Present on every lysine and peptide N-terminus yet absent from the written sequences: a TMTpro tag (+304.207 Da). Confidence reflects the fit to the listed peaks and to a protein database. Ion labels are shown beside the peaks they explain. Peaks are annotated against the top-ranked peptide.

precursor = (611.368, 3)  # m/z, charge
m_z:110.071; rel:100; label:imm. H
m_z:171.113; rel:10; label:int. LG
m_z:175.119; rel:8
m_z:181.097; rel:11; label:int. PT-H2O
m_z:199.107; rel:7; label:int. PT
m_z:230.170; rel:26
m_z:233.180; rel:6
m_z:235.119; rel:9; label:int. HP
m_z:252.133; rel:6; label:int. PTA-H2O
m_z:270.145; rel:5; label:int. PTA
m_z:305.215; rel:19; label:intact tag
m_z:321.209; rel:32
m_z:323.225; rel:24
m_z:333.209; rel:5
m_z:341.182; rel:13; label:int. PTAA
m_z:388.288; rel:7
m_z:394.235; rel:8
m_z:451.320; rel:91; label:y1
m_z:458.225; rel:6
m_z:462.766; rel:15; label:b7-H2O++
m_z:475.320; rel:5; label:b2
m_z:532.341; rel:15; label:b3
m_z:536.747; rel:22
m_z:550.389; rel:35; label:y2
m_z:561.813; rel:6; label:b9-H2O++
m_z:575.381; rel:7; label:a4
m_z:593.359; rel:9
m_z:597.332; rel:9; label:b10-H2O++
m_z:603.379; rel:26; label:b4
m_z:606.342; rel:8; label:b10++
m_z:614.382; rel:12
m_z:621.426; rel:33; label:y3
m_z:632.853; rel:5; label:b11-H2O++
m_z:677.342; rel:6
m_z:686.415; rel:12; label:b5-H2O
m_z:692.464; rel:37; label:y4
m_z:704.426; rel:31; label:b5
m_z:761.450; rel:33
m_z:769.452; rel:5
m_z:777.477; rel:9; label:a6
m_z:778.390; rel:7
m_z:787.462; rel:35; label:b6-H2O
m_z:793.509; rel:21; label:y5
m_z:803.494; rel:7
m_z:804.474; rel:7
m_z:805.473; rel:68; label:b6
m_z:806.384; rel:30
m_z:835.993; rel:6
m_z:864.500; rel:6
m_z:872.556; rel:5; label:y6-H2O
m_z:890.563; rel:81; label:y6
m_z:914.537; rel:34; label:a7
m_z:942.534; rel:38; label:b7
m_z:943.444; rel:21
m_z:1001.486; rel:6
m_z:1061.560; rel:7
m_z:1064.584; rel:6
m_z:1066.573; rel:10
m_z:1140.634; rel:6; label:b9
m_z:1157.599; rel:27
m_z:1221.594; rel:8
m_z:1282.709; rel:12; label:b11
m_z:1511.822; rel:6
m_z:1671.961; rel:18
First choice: GLGATTHPTAAVK [0.99]
Molecular formula: C69[13C]14H140N18[15N]4O23; Theoretical neutral mass: 1831.0813 Da; From protein: Hexokinase-2 (Hk2, O08528); Residues: 50-62; Order taken from the database: G1-L2

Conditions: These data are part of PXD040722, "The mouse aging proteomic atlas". Taxon: Mus musculus. Conditions of this sample: strain: C57BL/6J; genotype: wild type; mixed in run: ages 6, 15, 24 and 30 months. Digestion was done with trypsin. The peptides were measured on Orbitrap Fusion Lumos.